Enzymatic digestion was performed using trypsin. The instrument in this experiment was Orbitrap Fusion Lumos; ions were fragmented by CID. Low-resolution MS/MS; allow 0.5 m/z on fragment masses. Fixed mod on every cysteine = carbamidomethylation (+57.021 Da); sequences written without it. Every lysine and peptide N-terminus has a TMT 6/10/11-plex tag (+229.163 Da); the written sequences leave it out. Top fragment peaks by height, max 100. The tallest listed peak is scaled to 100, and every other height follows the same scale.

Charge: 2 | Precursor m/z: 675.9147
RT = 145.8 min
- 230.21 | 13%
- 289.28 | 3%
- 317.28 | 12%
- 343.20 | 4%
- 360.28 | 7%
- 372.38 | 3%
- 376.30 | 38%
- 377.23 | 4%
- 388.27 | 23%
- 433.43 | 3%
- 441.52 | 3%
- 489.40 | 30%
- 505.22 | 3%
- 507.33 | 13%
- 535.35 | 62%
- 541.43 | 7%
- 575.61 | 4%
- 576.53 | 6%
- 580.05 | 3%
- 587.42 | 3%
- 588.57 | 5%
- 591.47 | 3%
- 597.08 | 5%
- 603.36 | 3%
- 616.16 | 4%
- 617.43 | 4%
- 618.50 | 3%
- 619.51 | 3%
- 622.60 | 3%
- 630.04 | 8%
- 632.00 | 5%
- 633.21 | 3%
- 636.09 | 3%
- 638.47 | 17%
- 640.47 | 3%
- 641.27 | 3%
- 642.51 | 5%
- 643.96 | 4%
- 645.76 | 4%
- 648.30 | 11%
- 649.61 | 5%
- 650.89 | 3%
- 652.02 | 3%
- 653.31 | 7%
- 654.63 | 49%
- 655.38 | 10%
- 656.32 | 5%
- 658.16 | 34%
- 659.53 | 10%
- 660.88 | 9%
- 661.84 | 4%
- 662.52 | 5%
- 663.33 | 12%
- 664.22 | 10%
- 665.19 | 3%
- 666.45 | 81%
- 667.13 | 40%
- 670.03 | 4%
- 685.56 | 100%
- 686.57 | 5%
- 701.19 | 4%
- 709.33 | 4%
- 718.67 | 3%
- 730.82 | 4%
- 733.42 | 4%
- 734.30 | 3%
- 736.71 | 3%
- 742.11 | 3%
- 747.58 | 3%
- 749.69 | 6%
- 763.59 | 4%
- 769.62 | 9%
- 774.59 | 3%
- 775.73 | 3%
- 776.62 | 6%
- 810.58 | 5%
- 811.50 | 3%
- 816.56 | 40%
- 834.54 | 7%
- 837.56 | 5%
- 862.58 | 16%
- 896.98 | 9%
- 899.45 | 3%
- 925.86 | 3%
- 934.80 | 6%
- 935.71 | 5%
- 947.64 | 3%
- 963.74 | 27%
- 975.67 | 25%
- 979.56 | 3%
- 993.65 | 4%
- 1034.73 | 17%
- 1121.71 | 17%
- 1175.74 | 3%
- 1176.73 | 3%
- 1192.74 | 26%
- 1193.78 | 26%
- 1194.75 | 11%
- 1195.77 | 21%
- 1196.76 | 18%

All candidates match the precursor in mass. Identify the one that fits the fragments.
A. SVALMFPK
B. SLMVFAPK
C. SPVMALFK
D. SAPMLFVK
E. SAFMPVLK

Option: E; peptide: SAFMPVLK. Ion types: b and y; matched: 5 for A, 5 for B, 6 for C, 9 for D and 15 for E.

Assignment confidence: 0.99
Ion assignments:
m/z 289.28: a1
m/z 317.28: b1
m/z 360.28: a2
m/z 376.30: y1
m/z 377.23: y1 13C
m/z 388.27: b2
m/z 489.40: y2
m/z 507.33: a3
m/z 535.35: b3
m/z 588.57: y3
m/z 638.47: a4
m/z 666.45: b4
m/z 667.13: precursor-H2O 2+
m/z 685.56: y4
m/z 686.57: y4 13C
m/z 763.59: b5
m/z 816.56: y5
m/z 834.54: a6
m/z 862.58: b6
m/z 947.64: a7
m/z 963.74: y6
m/z 975.67: b7
m/z 1034.73: y7